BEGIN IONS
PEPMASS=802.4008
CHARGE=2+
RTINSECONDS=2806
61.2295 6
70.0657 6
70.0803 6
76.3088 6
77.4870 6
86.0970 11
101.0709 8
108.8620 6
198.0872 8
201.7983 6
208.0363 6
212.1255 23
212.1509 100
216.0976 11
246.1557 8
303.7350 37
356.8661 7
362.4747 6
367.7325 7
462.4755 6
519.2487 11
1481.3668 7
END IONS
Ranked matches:
1. NTETQEVIAVGSEAR 60%
Assigned peaks: Imm-L/I = 86.0970, Imm-Q = 101.0709, b2-18 = 198.0872, b2 = 216.0976, y2 = 246.1557, y5 = 519.2487

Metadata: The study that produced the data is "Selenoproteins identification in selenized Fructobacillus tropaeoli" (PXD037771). The biological material was derived from Fructobacillus tropaeoli. Sample conditions: strain: CRL 2034; material: cell-free extract; medium: MRSf; time: 24 h growth; extract: size-exclusion chromatography selenium peak fraction, trypsin digest. Protease for the digest: trypsin. Instrument: Q Exactive HF (fragmentation by HCD).